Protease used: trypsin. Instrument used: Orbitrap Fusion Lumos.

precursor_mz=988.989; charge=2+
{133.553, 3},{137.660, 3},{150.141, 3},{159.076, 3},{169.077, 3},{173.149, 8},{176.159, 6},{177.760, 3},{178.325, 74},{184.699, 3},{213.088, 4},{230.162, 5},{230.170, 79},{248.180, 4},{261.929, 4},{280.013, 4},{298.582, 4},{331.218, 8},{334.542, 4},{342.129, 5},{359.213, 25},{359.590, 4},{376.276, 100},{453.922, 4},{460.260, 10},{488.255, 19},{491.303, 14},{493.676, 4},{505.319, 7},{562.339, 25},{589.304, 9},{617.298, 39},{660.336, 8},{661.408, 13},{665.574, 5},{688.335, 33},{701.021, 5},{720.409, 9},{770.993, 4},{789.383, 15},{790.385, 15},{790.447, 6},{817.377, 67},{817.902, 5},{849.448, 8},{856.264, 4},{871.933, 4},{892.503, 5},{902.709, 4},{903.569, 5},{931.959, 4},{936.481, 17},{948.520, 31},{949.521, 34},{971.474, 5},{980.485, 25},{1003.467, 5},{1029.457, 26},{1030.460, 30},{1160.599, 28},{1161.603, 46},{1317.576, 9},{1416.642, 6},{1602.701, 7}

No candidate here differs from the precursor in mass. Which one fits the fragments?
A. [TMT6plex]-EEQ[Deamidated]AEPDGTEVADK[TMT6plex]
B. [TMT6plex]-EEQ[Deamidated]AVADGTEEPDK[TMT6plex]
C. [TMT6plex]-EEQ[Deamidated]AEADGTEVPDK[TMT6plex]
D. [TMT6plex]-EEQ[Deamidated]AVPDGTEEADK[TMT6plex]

[TMT6plex]-EEQ[Deamidated]AEPDGTEVADK[TMT6plex], labeled A. Count of matched b and y ions: 13 for A, 6 for B, 8 for C and 7 for D.

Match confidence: firm
Assigned peaks:
| m/z | ion |
|---|---|
| 159.076 | int GT |
| 213.088 | int PD |
| 230.170 | tag ion |
| 331.218 | a1 |
| 342.129 | int EPD |
| 359.213 | b1 |
| 376.276 | y1 |
| 460.260 | a2 |
| 488.255 | b2 |
| 491.303 | y2 |
| 562.339 | y3 |
| 589.304 | a3 |
| 617.298 | b3 |
| 660.336 | a4 |
| 661.408 | y4 |
| 688.335 | b4 |
| 789.383 | a5 |
| 790.385 | a5 iso1 |
| 790.447 | y5 |
| 817.377 | b5 |
| 948.520 | y7 |
| 949.521 | y7 iso1 |
| 1029.457 | b7 |
| 1030.460 | b7 iso1 |
| 1160.599 | y9 |